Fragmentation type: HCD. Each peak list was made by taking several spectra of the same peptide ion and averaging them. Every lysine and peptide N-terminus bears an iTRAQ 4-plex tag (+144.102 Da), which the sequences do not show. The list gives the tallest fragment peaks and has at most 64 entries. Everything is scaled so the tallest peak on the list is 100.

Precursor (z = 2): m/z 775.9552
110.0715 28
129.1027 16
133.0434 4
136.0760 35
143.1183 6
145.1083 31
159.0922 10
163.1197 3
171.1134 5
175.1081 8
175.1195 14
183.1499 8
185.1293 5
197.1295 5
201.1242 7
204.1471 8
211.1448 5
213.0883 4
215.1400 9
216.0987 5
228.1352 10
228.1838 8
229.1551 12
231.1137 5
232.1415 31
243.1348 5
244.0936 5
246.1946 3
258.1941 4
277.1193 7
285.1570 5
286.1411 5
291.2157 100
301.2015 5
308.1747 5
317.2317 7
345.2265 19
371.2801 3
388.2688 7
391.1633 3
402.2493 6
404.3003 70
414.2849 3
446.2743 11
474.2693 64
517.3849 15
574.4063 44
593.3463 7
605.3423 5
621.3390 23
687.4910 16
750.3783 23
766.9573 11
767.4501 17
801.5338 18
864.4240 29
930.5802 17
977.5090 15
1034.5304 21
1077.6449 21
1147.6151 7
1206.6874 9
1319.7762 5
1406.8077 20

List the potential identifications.
SLEFENLGILK
Certainty: 0.99

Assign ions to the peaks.
291.2157 [y1], 404.3003 [y2], 474.2693 [b3], 574.4063 [y4], 145.1083 [intact tag], 232.1415 [b1], 864.4240 [b6], 750.3783 [b5], 621.3390 [b4], 1034.5304 [b8], 1077.6449 [y8], 345.2265 [b2], 801.5338 [y6], 767.4501 [parent-NH3 2+], 930.5802 [y7], 687.4910 [y5], 517.3849 [y3], 977.5090 [b7], 446.2743 [a3], 766.9573 [parent-H2O 2+], 228.1352 [NL internal], 1206.6874 [y9], 215.1400 [LE-CO internal], 204.1471 [a1], 277.1193 [EF internal], 593.3463 [a4], 317.2317 [a2], 1147.6151 [b9], 143.1183 [LG-CO internal], 1319.7762 [y10], 171.1134 [LG internal], 243.1348 [LE internal], 285.1570 [NLG internal], 244.0936 [EN internal], 216.0987 [EN-CO internal], 391.1633 [FEN internal]

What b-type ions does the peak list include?
b1, b2, b3, b4, b5, b6, b7, b8 and b9.

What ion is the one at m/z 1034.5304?
m/z 1034.5304: b8, the first 8 residues (SLEFENLG), charge 1+.

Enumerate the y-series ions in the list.
y1, y2, y3, y4, y5, y6, y7, y8, y9 and y10.